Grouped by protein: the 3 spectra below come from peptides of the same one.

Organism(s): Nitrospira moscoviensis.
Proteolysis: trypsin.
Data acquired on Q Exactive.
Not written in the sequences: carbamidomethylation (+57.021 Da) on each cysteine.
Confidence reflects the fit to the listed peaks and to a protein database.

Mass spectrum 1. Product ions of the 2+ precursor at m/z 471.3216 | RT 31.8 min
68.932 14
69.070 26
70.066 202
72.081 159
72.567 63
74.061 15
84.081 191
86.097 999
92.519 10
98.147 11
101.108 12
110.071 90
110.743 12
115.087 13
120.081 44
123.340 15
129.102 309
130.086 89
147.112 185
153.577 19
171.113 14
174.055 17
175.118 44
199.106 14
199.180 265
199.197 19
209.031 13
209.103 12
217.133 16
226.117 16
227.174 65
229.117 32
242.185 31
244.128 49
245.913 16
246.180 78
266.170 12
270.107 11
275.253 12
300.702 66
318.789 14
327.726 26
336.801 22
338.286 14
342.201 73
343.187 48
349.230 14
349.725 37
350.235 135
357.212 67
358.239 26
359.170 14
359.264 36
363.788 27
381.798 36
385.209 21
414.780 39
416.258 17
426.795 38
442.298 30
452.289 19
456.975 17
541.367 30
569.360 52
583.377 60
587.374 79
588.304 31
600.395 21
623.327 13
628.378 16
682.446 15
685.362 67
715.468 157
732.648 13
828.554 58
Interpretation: ILKDIIVK (0.99)
Peaks accounted for: y1 (147.11) | y2 (246.18) | y3 (359.26) | y5 (587.37) | y6 (715.47) | y6²⁺ (358.24) | y7 (828.55) | y7²⁺ (414.78) | b2 (227.17) | b5 (583.38) | y1-H2O (129.10) | y1-NH3 (130.09) | y5-H2O (569.36) | y6-H2O²⁺ (349.23) | y6-NH3²⁺ (349.73) | b4-H2O (452.29) | a2 (199.18) | internal DI (229.12) | internal LK (242.19) | internal KD (244.13) | internal DII (342.20) | internal LKD (357.21) | imm. V (72.08) | imm. K-NH3 (84.08) | imm. L/I (86.10) | imm. K (101.11)

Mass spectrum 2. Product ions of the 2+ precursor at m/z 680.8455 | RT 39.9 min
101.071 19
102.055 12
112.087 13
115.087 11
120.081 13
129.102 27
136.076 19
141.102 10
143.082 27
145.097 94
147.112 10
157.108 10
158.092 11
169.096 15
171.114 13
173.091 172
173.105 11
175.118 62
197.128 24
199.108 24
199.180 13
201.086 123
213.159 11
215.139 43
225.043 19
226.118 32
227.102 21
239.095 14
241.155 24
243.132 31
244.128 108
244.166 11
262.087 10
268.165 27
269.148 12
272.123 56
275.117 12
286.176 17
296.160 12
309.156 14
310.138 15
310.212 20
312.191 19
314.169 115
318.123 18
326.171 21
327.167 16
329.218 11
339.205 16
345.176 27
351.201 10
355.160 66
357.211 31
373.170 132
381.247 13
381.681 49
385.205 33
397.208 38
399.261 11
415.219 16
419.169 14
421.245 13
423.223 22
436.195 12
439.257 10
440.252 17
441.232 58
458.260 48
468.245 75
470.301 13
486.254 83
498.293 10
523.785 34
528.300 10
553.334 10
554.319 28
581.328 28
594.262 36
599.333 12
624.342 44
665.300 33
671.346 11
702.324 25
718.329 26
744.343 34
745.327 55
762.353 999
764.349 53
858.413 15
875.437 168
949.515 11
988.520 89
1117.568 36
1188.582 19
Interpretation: TAAELLPAGTTCR (0.99)
Peaks accounted for: y1 (175.12) | y3 (436.20) | y5 (594.26) | y6 (665.30) | y7 (762.35) | y7²⁺ (381.68) | y8 (875.44) | y9 (988.52) | y10 (1117.57) | b2 (173.09) | b3 (244.13) | b4 (373.17) | b5 (486.25) | b6 (599.33) | y1-H2O (157.11) | y1-NH3 (158.09) | y2-NH3 (318.12) | y3-NH3 (419.17) | y7-H2O (744.34) | y7-NH3 (745.33) | y8-NH3 (858.41) | b3-H2O (226.12) | b4-H2O (355.16) | b5-H2O (468.25) | b6-H2O (581.33) | a2 (145.10) | a4 (345.18) | a5 (458.26) | internal AA-CO (115.09) | internal PA-CO (141.10) | internal AA (143.08) | internal PA (169.10) | internal AE (201.09) | internal EL-CO (215.14) | internal EL (243.13) | internal TC (262.09) | internal AAE (272.12) | internal AEL-H2O (296.16) | internal AEL (314.17) | internal PAGT (327.17) | internal AAEL (385.21) | imm. E (102.06) | imm. R-NH3 (112.09)

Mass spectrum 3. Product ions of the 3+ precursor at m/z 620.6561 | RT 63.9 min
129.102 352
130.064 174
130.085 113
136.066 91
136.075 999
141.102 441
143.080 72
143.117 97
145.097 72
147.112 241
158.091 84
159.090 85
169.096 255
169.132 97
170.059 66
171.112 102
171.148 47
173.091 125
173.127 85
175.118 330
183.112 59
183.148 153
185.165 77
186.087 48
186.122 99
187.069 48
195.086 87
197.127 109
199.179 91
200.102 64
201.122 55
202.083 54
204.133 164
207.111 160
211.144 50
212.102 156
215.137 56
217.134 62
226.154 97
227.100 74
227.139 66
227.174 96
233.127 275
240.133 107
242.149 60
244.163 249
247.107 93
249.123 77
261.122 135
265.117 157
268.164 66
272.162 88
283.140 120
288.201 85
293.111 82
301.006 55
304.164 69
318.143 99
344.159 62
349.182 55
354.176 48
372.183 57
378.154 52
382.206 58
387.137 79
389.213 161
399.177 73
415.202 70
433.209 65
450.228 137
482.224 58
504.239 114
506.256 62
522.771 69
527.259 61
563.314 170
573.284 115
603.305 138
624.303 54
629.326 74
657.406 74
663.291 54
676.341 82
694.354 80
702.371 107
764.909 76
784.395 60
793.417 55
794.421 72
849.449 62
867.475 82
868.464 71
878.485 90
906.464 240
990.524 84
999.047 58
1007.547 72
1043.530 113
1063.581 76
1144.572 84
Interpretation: APYTAVLTHGFVVDGQGK (0.99)
Peaks accounted for: y1 (147.11) | y2 (204.13) | y4 (389.21) | y7 (702.37) | y8 (849.45) | y9 (906.46) | y10 (1043.53) | y11 (1144.57) | y15²⁺ (764.91) | b2 (169.10) | b4 (433.21) | b5 (504.24) | b6 (603.31) | b12²⁺ (629.33) | y1-H2O (129.10) | y1-NH3 (130.09) | y2-H2O (186.12) | y4-NH3 (372.18) | b4-H2O (415.20) | a2 (141.10) | a3 (304.16) | internal TAV (272.16) | imm. Y (136.08)

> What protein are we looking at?
Isoleucine--tRNA ligase (ileS, A0A0K2G8W7).

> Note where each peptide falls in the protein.
ILKDIIVK (72-79), TAAELLPAGTTCR (522-534), APYTAVLTHGFVVDGQGK (598-615).

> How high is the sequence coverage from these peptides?
covered=39; length=937 residues; coverage=4%